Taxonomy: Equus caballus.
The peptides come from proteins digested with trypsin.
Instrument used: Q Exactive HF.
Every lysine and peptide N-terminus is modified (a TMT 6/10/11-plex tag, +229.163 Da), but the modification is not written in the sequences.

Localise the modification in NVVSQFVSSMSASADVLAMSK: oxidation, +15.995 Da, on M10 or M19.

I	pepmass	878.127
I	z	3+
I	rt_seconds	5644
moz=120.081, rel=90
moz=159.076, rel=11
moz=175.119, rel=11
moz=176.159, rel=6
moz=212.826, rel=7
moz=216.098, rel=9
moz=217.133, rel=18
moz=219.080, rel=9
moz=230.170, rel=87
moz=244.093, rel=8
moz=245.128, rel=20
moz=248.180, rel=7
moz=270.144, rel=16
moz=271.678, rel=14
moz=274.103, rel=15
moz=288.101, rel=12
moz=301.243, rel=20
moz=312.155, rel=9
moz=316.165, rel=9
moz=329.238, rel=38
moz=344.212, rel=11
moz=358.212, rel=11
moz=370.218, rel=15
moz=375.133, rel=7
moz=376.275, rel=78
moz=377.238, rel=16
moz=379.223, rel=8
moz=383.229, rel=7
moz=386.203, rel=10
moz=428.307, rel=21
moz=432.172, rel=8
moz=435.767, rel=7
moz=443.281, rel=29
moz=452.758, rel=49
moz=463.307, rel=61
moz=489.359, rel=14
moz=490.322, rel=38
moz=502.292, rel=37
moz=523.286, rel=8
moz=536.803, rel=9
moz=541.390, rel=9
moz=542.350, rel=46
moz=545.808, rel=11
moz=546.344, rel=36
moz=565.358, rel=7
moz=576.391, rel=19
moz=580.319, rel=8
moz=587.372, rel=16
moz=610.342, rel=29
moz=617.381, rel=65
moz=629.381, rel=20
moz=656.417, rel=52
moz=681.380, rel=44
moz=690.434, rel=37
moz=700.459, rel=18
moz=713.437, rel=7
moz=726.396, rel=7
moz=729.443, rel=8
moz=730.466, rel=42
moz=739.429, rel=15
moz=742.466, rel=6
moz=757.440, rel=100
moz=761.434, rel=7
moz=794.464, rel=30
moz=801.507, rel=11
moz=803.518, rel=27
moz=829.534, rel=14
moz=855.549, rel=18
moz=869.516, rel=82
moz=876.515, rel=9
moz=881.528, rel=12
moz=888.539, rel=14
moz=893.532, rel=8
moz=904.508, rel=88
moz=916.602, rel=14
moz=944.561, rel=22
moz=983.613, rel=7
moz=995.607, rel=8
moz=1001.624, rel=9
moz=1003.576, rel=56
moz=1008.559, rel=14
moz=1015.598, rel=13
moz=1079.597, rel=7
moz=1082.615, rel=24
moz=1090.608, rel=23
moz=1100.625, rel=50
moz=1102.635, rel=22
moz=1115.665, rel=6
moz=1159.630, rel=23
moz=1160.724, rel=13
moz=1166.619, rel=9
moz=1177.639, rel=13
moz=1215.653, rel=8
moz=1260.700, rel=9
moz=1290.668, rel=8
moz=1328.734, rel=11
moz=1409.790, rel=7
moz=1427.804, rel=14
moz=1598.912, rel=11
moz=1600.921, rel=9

NVVSQFVSSMSASADVLAM(+15.99)SK, modified at M19. The signal assigned to y3 at 610.342, y4 at 681.380 and y5 at 794.464 is compatible with M19 and not with M10.

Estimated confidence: 0.99
Marked peaks:
120.081 imm. F
230.170 cleaved tag
274.103 SAD internal
344.212 b1
376.275 y1
443.281 b2
463.307 y2
542.350 b3
546.344 y3-CH4SO
610.342 y3
617.381 y4-CH4SO
629.381 b4
681.380 y4
729.443 a5
730.466 y5-CH4SO
739.429 b5-H2O
757.440 b5
794.464 y5
829.534 y6-CH4SO
876.515 a6
893.532 y6
904.508 b6
944.561 y7-CH4SO
1003.576 b7
1008.559 y7
1015.598 y8-CH4SO
1079.597 y8
1090.608 b8
1102.635 y9-CH4SO
1159.630 b9-H2O
1166.619 y9
1177.639 b9
1260.700 y11-CH4SO
1290.668 b10-H2O